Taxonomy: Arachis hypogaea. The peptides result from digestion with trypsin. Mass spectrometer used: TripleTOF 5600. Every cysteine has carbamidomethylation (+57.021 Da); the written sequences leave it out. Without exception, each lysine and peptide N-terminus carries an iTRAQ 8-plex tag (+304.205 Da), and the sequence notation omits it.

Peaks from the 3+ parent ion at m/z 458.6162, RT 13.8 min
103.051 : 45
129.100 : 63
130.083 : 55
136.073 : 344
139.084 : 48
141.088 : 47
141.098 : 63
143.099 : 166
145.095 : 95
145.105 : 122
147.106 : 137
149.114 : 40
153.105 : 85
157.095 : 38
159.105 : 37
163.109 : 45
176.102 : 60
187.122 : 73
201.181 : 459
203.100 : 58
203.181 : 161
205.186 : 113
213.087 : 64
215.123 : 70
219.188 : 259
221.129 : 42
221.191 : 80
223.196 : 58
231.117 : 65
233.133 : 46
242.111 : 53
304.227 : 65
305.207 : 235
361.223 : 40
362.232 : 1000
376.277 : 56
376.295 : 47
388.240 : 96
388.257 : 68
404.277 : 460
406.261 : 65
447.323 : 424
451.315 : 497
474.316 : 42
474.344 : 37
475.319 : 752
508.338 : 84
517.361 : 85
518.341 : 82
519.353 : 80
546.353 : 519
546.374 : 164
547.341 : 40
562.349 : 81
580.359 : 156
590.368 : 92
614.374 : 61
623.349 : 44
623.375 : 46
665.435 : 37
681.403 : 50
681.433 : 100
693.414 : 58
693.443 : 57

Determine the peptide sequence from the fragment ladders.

For precursor m/z 458.6162 and charge 3+: neutral mass 1372.827 Da.

y series read C-terminus first; origin at water plus a proton (19.018):
y1 451.315: +432.297 = K(+304.21)
y2 580.359: +129.044 = E
y3 681.403: +101.044 = T
Step from the last y ion to MH+: 692.43 = unidentified residues

Reading the b ions from the N-terminus, with a proton (1.007) as the start:
b1 362.232: +361.225 = G with the terminal +304.21
b2 475.319: +113.087 = L/I
b3 546.353: +71.034 = A
b4 693.414: +147.061 = F
Going from the last b ion to the whole peptide (MH+ minus water): 662.41 = unidentified residues

The peptide that matches is GLAFTEK, with a calculated mass of 1372.818 Da. Note that the steps do not separate L from I.

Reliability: 99%
Assigned peaks:
  362.23 b1
  447.32 a2
  451.32 y1
  475.32 b2
  546.35 b3
  562.35 y2-18
  580.36 y2
  681.40 y3
  693.41 b4